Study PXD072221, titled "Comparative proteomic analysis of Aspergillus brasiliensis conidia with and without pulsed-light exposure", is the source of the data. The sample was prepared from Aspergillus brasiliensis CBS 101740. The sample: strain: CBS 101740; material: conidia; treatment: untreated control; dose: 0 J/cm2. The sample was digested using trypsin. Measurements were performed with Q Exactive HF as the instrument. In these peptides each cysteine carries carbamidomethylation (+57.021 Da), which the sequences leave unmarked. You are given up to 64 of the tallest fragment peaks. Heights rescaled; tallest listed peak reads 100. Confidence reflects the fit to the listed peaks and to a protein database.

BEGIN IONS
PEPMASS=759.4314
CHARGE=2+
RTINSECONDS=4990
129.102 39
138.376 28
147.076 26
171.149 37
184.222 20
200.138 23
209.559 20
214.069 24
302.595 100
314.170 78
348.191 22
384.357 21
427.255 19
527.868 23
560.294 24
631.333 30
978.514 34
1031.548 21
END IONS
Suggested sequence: VVDLIAYIAKVDAQ
Reliability: 0.90
Also possible: -
Formula: C70H116N16O21; Calculated monoisotopic mass: 1516.8501 Da; Intensity explained: 50%; Bonds covered: 6 of 13; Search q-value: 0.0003; Source protein: Glyceraldehyde-3-phosphate dehydrogenase (ASPBRDRAFT_196232, A0A1L9UKG1); Protein's organism: Aspergillus brasiliensis; Measured neutral mass: 1516.848 Da; Order not shown by the fragments: V1-D3, A6-I8, K10-A13
Assigned peaks:
ion	m/z
y1	147.08
a2	171.15
internal AK	200.14
b3	314.17
internal IAY	348.19
b4	427.26
y5	560.29
y6	631.33
y9	978.51